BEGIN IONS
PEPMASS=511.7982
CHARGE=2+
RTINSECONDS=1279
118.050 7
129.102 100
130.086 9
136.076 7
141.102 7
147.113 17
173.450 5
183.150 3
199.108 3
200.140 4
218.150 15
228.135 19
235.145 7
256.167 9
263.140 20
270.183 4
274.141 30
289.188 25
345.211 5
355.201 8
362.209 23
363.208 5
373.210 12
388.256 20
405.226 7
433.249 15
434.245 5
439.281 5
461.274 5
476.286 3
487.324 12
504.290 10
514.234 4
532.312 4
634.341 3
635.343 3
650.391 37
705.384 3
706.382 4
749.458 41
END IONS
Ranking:
1) SK[Carboxymethyl]VYVVAAK: 55%
2) [Carboxymethyl]-SKVYVVAAK: 10%
The doubt is over which residue is modified.
Precursor neutral mass: 1021.582 Da
Peak identities (top candidate): {"y1-H2O+": 129.102, "y1-NH3+": 130.086, "imm Y": 136.076, "y1+": 147.113, "y2-H2O+": 200.140, "y2+": 218.150, "int. VY-CO": 235.145, "int. VY": 263.140, "int. VVA": 270.183, "b2+": 274.141, "y3+": 289.188, "a3+": 345.211, "b3-H2O+": 355.201, "int. VYV": 362.209, "b3+": 373.210, "y4+": 388.256, "int. YVVA": 433.249, "y5+": 487.324, "b5+": 635.343, "y6+": 650.391, "y7+": 749.458}

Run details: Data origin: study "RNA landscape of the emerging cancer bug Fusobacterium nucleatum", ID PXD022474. The sample originates from Fusobacterium nucleatum subsp. nucleatum ATCC 23726. Conditions of this sample: strain: ATCC 23726. Proteolysis was carried out with trypsin. Spectra were acquired by HCD fragmentation; the instrument was Orbitrap Fusion.